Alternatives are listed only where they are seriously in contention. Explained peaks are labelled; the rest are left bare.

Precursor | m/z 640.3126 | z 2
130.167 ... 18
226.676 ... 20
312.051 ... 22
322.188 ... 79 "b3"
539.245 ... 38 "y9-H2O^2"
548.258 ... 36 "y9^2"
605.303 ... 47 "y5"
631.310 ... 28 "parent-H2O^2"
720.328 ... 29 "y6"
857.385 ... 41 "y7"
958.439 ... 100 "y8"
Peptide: ALHTHDFGPER
Estimated confidence: very high
Modified residues: none
Chemical formula: C56H82N18O17
Monoisotopic mass: 1278.6105 Da
Error: +0.1 ppm
Matched intensity: 87%
Neutral mass: 1278.611 Da
Residues the ladder does not order: A1-L2, F7-R11

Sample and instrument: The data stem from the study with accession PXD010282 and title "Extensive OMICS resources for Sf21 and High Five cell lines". The study covers Spodoptera frugiperda and Trichoplusia ni. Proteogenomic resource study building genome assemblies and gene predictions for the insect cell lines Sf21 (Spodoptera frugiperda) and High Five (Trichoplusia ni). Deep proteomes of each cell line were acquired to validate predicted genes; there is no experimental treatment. The sample: strain: High Five; material: cells; extract: tryptic peptides, high pH reversed-phase prefractionated; method: MaxQuant Andromeda peak list, HCD FTMS. Enzyme used for proteolysis: trypsin. Note that fragments of known charge are reported as if singly charged.